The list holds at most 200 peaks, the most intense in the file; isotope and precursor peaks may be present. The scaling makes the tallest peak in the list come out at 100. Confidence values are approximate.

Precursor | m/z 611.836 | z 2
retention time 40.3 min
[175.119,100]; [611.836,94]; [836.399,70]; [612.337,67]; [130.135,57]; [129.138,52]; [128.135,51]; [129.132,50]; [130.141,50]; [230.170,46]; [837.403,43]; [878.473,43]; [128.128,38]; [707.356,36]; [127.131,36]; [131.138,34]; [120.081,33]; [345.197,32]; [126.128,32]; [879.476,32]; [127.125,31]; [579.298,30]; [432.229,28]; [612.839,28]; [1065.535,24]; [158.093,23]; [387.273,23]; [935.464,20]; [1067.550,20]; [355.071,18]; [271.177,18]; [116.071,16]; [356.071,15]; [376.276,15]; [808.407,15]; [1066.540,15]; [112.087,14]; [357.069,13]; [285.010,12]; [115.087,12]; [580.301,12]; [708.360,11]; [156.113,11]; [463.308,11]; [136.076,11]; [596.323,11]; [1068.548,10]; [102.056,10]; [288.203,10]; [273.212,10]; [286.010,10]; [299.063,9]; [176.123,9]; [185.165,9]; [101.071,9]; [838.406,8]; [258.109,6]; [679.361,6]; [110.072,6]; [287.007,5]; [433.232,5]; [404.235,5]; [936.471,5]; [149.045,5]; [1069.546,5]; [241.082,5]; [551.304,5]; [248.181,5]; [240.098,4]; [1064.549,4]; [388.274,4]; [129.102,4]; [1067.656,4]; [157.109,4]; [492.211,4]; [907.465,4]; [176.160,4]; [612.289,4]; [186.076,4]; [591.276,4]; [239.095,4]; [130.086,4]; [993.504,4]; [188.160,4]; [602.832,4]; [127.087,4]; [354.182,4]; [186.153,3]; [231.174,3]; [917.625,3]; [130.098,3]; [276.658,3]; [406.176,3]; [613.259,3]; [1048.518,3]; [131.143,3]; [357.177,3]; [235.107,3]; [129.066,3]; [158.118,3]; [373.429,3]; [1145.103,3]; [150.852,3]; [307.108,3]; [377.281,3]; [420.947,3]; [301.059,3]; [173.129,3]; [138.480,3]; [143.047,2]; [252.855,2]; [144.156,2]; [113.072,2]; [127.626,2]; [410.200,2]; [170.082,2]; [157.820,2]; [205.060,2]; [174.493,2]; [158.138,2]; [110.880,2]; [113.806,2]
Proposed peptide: [TMT6plex]-DSFQEVLR
Reliability: 99%
Runners-up: -
PTMs: a TMT 6/10/11-plex tag on the N-terminus
Elemental formula: C51[13C]4H88N13[15N]O17
Calculated mass: 1221.6556 Da
Share of listed intensity explained: 77%
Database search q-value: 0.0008
Organism: Mus musculus
Marked peaks:
  175.12 y1
  288.20 y2
  387.27 y3
  878.47 y7
  345.20 b1
  432.23 b2
  579.30 b3
  707.36 b4
  836.40 b5
  935.46 b6
  157.11 y1-H2O
  158.09 y1-NH3
  271.18 y2-NH3
  404.24 a2
  551.30 a3
  679.36 a4
  808.41 a5
  602.83 parent-H2O++
  611.84 parent++
  235.11 int(SF)
  240.10 int(QE-H2O)
  258.11 int(QE)
  357.18 int(QEV)
  492.21 int(SFQE)
  101.07 Q immonium
  102.06 E immonium
  112.09 R-NH3 immonium
  120.08 F immonium
  230.17 intact tag
  126.13 reporter ion
  127.13 reporter ion
  127.13 reporter ion
  128.13 reporter ion
  128.14 reporter ion
  129.13 reporter ion
  129.14 reporter ion
  130.14 reporter ion
  130.14 reporter ion
  131.14 reporter ion
  131.14 reporter ion
  176.12 y1 M+1
  231.17 intact tag M+1
  388.27 y3 M+1
  433.23 b2 M+1
  580.30 b3 M+1
  612.34 parent++ M+1
  612.84 parent++ M+2
  708.36 b4 M+1
  837.40 b5 M+1
  838.41 b5 M+2
  879.48 y7 M+1
  936.47 b6 M+1

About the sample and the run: This one is from Mus musculus. Sample conditions: strain: C57BL/6 background; material: tibialis anterior muscle; health: mixed: healthy and Duchenne muscular dystrophy models; time: 80 weeks of age; multiplexed genotypes: wild type, mdx, mdx52 (3 mice each); fraction: IEF fraction 10. Digestion enzyme: trypsin. The peptide ions were fragmented by HCD; the mass spectrometer was Q Exactive.